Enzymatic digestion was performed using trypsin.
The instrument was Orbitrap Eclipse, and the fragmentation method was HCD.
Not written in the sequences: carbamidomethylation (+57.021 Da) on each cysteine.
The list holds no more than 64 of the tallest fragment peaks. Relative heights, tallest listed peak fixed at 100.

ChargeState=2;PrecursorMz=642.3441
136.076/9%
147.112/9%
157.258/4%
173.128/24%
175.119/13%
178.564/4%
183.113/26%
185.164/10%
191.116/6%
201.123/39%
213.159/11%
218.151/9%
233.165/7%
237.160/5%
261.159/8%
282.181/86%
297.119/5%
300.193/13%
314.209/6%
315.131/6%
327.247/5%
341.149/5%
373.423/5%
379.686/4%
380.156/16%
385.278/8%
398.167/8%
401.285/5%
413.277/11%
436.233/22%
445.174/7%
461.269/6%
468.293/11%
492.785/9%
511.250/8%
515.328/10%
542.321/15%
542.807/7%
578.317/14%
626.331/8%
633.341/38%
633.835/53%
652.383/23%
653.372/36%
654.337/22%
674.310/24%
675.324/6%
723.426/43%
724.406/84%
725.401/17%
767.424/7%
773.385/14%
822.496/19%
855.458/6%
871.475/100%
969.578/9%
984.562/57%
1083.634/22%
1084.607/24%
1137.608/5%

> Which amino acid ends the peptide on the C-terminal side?
R = arginine.

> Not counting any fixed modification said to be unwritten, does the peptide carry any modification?
The answer is no.

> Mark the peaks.
ion	m/z
y1 +R	175.12
y3 +IL	401.29
y4 +N	515.33
y5 +H	652.38
y6 +A	723.43
y7 +V	822.50
y8 +F	969.58
y9 +D	1084.61
y9^2	542.81
y10^2 +A	578.32
b3 +QAD	315.13
y10-H2O	1137.61
b3-H2O	297.12
b4-NH3	445.17
p-H2O^2	633.34
p-NH3^2	633.84
internal-AHNI	436.23

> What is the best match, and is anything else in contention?
- QADFVAHNILR 0.99

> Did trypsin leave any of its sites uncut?
Count: 0.

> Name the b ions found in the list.
b3.